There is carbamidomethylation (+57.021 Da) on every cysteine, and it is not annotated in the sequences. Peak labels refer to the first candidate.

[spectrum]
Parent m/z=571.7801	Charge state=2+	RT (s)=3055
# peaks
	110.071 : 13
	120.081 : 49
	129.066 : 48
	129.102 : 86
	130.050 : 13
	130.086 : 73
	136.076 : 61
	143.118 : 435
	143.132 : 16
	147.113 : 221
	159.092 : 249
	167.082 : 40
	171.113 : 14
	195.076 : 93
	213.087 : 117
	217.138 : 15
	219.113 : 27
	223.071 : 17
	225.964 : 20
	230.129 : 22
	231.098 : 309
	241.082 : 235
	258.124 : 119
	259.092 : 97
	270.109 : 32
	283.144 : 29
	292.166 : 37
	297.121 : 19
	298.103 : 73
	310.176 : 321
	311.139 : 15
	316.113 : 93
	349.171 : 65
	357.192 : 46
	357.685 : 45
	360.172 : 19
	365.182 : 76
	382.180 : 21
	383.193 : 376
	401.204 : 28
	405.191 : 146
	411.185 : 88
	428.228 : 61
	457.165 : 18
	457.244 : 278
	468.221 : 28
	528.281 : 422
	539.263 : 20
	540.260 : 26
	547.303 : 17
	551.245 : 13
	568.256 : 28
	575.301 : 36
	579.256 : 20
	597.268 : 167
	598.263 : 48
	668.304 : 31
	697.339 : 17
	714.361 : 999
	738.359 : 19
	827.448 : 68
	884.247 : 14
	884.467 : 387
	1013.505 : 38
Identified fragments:
Imm-F: 120.081
y(1)-H2O: 129.102
y(1)-NH3: 130.086
Imm-Y: 136.076
GI-CO internal: 143.118
y(1): 147.113
Imm-W: 159.092
GI internal: 171.113
AF internal: 219.113
WA-CO internal: 230.129
a(2): 231.098
b(2)-H2O: 241.082
WA internal: 258.124
b(2): 259.092
FY-CO internal: 283.144
y(2)-H2O: 292.166
b(3)-H2O: 298.103
y(2): 310.176
FY internal: 311.139
b(3): 316.113
y(5)-NH3 2+: 349.171
GIW internal: 357.192
y(5) 2+: 357.685
WAF internal: 405.191
b(4)-H2O: 411.185
GIWA internal: 428.228
y(3): 457.244
y(4): 528.281
WAFY internal: 568.256
b(5)-H2O: 597.268
b(6)-H2O: 668.304
y(5)-NH3: 697.339
y(5): 714.361
y(6): 827.448
y(7): 884.467
y(8): 1013.505
Putative IDs:
1. EEGIWAFYK, probability 0.99
PTMs: none
Monoisotopic mass: 1141.5444 Da
Share of listed intensity explained: 82%
Observed mass: 1141.546 Da
Order taken from the database: none

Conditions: The sample was obtained from Scophthalmus maximus. Sample conditions: material: liver lipid droplets; time: 48 hours post-injection; treatment: PBS injection (control). The proteins were cleaved with trypsin. Spectra were recorded on Q Exactive HF using HCD fragmentation.